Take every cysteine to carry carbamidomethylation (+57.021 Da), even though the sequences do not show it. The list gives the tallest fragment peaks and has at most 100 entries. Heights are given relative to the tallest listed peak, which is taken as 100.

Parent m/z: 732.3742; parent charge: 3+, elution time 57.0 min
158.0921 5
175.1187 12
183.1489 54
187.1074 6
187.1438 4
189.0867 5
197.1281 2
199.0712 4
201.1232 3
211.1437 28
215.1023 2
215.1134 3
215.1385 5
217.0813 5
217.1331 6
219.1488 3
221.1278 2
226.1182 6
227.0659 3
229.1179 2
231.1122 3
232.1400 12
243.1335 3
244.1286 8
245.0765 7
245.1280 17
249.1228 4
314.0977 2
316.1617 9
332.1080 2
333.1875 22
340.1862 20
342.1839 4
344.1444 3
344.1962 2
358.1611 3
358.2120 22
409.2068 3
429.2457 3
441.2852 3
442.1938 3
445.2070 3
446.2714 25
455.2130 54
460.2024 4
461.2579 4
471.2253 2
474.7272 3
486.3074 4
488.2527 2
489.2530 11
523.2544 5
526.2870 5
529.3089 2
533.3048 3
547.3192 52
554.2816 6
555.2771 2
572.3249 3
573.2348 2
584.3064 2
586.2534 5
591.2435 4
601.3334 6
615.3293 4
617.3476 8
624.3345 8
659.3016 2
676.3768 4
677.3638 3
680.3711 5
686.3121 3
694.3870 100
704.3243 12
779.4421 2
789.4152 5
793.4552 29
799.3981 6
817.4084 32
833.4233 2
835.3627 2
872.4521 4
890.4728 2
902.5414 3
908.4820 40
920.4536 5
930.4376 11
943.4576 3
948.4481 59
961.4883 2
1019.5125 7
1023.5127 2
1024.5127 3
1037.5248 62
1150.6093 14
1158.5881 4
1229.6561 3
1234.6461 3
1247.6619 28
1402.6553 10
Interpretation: DTDKPFLMPIEDVFTITGR, probability 99%
Calculated monoisotopic mass: 2194.0980 Da; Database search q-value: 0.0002; From protein: Elongation factor Tu (tufA, F4LRF2); Organism: Tepidanaerobacter acetatoxydans; Precursor neutral mass: 2194.101 Da
Annotated peaks: [(694.39, "y(6)"), (1037.52, "y(9)"), (948.45, "b(8)"), (183.15, "internal PI-CO"), (455.21, "internal PIED"), (547.32, "y(5)"), (908.48, "y(8)"), (817.41, "b(7)"), (793.46, "y(7)"), (1247.66, "y(11)"), (211.14, "internal PI"), (446.27, "y(4)"), (358.21, "internal PFL"), (333.19, "y(3)"), (340.19, "internal PIE"), (245.13, "internal PF"), (1150.61, "y(10)"), (232.14, "y(2)"), (704.32, "b(6)"), (175.12, "y(1)"), (489.25, "internal PFLM"), (930.44, "b(8)-H2O"), (1402.66, "b(12)"), (316.16, "y(3)-NH3"), (624.33, "y(11)^2"), (244.13, "internal DK"), (1019.51, "y(9)-H2O"), (245.08, "internal ED"), (217.13, "internal PF-CO"), (799.40, "b(7)-H2O"), (187.11, "internal DV-CO"), (554.28, "internal PIEDV"), (217.08, "b(2)"), (215.14, "internal TI"), (523.25, "b(9)^2"), (158.09, "y(1)-NH3"), (789.42, "a(7)"), (189.09, "a(2)"), (920.45, "a(8)"), (199.07, "b(2)-H2O"), (676.38, "y(6)-H2O"), (249.12, "internal FT"), (460.20, "b(4)"), (187.14, "internal TI-CO"), (486.31, "internal KPFL"), (615.33, "y(11)-H2O^2"), (1158.59, "b(10)"), (342.18, "internal LMP"), (227.07, "internal ED-H2O"), (442.19, "b(4)-H2O"), (344.14, "internal EDV"), (215.11, "y(2)-NH3"), (409.21, "b(7)^2"), (677.36, "y(6)-NH3"), (686.31, "b(6)-H2O"), (1229.66, "y(11)-H2O"), (358.16, "internal IED"), (231.11, "internal FT-H2O"), (243.13, "internal IE"), (474.73, "b(8)^2"), (429.25, "y(4)-NH3"), (471.23, "internal MPIE"), (215.10, "internal DV"), (314.10, "b(3)-H2O"), (221.13, "internal FT-CO"), (488.25, "internal DKPF"), (890.47, "y(8)-H2O"), (197.13, "internal TI-H2O"), (529.31, "y(5)-H2O"), (332.11, "b(3)")]

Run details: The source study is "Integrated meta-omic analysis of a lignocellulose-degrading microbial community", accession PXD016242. Recorded for this sample: organism: SEM1b microbial consortium (Ruminiclostridium thermocellum, Coprothermobacter proteolyticus, Methanothermobacter thermautotrophicus and others); material: cells from culture; medium: spruce cellulose medium; time: 13 h. Digestion protease: trypsin. Fragment spectra were generated by HCD and measured on Q Exactive.